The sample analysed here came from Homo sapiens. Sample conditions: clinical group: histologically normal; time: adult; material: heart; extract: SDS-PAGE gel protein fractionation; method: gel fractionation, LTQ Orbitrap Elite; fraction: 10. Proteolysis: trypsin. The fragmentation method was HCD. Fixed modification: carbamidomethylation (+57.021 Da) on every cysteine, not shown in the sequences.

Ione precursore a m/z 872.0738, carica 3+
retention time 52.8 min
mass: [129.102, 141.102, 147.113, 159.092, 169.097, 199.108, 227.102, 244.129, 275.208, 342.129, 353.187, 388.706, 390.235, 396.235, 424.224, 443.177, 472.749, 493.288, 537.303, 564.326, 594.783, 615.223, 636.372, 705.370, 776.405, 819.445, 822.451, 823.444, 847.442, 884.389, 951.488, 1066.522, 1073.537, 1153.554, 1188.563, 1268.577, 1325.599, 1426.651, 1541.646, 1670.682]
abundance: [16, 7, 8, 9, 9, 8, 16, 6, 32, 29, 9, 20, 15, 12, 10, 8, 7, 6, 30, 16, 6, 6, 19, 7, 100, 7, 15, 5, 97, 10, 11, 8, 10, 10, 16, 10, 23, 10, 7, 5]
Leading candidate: APARPAPDAPEDTGDSDEWVFDKK, probability 0.99
Mods: none
Formula: C114H168N30O41
Monoisotopic mass: 2613.1983 Da
Share of listed intensity explained: 95%
Bond coverage: 20 of 23
Measured neutral mass: 2613.200 Da
Marked peaks: 776.405: b8, 847.442: b9, 275.208: y2, 537.303: y4, 342.129: internal-PED, 1325.599: y11, 388.706: b8²⁺, 636.372: y5, 227.102: internal-PE, 564.326: b6, 1188.563: b12, 129.102: y1-H2O, 822.451: y6, 390.235: y3, 396.235: b4, 951.488: y7, 884.389: y15²⁺, 1073.537: b11, 1268.577: y10, 424.224: b9²⁺, 1426.651: y12, 1153.554: y9, 159.092: imm(W), 169.097: b2, 199.108: internal-PE-CO, 443.177: internal-PEDT, 147.113: y1, 1066.522: y8, 141.102: a2, 472.749: b10²⁺, 819.445: a9, 615.223: internal-PEDTGD, 244.129: internal-DK, 493.288: b5, 594.783: b12²⁺